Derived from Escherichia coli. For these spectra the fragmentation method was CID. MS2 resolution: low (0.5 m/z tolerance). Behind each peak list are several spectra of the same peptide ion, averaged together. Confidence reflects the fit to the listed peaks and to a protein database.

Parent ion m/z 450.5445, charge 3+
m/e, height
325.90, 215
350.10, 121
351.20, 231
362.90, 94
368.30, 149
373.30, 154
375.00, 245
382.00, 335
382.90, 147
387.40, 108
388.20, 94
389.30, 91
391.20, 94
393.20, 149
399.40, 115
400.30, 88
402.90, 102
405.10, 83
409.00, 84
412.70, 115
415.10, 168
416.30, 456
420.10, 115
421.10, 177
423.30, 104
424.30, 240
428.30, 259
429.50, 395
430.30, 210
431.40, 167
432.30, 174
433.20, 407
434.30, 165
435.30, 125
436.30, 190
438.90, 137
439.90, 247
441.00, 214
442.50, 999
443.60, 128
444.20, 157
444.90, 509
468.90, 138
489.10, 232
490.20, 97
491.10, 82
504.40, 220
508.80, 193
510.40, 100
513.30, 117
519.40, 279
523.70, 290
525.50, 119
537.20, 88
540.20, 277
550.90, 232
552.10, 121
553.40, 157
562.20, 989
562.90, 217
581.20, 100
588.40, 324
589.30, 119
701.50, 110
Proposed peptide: LLM[+15.9949]PDNMSQER
Certainty: weak
Next best: LLMPDNM[+15.9949]SQER (weak)
From protein: Cysteine synthase B (cysM, P16703)
Location: 89-99
Organism: Escherichia coli
Labelled peaks for the first candidate:
ion	m/z
y5 2+	325.90
b7 2+	416.30
y3	432.30
parent-H2O 3+	444.90
y4	519.40
y9 2+	562.20
b10 2+	588.40